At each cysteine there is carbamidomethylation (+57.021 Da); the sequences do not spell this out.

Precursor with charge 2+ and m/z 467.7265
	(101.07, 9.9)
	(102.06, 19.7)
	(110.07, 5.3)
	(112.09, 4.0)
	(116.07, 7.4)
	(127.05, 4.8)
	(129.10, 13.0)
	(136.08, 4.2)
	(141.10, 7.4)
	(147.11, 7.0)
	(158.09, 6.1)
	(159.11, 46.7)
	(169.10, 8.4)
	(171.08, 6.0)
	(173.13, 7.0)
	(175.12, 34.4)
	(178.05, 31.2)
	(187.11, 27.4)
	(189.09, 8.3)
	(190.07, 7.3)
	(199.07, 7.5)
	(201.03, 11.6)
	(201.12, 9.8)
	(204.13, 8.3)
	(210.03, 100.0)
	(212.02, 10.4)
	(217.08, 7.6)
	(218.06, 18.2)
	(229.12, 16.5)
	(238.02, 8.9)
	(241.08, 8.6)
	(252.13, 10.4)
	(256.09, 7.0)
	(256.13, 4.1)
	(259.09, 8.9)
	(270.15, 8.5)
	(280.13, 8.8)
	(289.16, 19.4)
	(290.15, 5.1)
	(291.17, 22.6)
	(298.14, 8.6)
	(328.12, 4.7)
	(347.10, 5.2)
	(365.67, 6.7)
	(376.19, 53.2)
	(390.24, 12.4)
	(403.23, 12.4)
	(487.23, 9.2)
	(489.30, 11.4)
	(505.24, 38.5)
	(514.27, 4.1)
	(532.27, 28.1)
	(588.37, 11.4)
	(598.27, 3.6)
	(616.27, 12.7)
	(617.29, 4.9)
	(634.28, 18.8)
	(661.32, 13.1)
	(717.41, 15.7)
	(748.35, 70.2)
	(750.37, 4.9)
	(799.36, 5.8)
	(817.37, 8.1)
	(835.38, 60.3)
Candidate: VSSEELDR
Probability: 99%
Theoretical neutral mass: 933.4403 Da | Precursor mass error: -2.0 ppm | Matched intensity: 36% | Backbone bonds with an ion: 7 of 7 | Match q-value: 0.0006 | Protein match: Autophagy-related protein 101 (Atg101, Q9D8Z6) | Order not shown by the fragments: none
Labelled peaks: {"102.06": "imm E", "112.09": "imm R-NH3", "158.09": "y1-NH3", "159.11": "a2", "169.10": "b2-H2O", "175.12": "y1", "187.11": "b2", "256.13": "b3-H2O", "290.15": "y2", "365.67": "y6-H2O²⁺", "403.23": "y3", "532.27": "y4", "661.32": "y5", "748.35": "y6", "817.37": "y7-H2O", "835.38": "y7"}

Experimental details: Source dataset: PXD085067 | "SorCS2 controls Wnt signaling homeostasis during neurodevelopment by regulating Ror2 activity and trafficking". Origin (species): Mus musculus. Sample conditions: extract: Ror2 immunoprecipitation; treatment: vehicle; method: nanoLC-MS/MS, Q Exactive, data-dependent HCD. Digestion protease: trypsin.